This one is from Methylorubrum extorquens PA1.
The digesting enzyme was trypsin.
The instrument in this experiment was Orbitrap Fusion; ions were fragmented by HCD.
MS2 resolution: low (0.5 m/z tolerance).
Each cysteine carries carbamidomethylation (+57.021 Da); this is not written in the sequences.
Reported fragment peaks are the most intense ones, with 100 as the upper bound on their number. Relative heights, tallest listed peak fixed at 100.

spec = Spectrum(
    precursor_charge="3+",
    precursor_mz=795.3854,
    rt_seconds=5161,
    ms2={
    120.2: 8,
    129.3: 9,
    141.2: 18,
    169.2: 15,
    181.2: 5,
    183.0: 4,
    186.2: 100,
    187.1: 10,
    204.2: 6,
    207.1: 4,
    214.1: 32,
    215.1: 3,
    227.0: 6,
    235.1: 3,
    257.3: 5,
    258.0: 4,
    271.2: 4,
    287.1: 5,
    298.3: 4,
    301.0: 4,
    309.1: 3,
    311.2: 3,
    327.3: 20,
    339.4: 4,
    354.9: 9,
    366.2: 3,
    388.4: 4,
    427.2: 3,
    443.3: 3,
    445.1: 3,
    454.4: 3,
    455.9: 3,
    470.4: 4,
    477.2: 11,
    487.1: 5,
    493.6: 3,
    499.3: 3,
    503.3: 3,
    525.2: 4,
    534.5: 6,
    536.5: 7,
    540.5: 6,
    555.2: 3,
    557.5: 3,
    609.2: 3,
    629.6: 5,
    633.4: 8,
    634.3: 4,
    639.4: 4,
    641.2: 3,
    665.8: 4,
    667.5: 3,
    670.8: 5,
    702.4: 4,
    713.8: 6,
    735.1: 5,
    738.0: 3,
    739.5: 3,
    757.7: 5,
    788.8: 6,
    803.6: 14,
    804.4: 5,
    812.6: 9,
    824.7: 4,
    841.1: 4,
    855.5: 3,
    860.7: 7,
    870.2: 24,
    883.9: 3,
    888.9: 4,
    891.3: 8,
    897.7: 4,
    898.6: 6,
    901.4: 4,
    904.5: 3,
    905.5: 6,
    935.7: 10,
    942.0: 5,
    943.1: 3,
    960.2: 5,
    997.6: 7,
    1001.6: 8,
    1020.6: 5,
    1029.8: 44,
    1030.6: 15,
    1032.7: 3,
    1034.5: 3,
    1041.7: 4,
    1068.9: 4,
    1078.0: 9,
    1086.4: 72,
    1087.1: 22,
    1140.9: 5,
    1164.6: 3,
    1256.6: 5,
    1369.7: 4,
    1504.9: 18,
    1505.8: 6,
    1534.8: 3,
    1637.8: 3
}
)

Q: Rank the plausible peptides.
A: NVLGMMPHPENFVDGLVGGTDGK (secure, 99%)

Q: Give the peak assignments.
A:
* 120.2 = immonium F
* 129.3 = y1-H2O
* 186.2 = a2 or y2-H2O
* 204.2 = y2
* 214.1 = b2
* 327.3 = b3
* 477.2 = y5
* 534.5 = y6
* 633.4 = y7
* 634.3 = y7 isotope
* 803.6 = y9
* 804.4 = y9 isotope
* 812.6 = y16-H2O++
* 870.2 = y17++
* 935.7 = y18++
* 1029.8 = y20++
* 1086.4 = y21++
* 1164.6 = y12
* 1504.9 = y15
* 1505.8 = y15 isotope